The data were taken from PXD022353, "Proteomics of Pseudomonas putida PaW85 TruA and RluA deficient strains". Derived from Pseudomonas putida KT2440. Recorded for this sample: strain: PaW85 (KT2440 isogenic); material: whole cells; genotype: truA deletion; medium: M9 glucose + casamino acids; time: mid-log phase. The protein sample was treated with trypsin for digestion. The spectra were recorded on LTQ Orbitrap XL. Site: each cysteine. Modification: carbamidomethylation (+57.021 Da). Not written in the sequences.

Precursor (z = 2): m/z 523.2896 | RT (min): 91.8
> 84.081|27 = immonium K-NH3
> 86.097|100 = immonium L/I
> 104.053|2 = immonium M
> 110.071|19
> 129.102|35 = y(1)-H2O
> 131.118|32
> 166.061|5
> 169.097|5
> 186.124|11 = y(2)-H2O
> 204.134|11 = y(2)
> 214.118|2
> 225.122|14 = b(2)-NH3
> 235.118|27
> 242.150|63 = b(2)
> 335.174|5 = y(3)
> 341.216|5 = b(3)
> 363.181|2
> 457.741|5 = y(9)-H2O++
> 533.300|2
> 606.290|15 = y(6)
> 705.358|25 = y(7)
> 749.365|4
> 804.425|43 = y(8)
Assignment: LQVVAAEMGK - 99%
Chemical formula: C45H80N12O14S | Calculated monoisotopic mass: 1044.5638 Da | Precursor error: +0.8 ppm | Matched intensity: 78% | Organism: Pseudomonas putida | Measured neutral mass: 1044.565 Da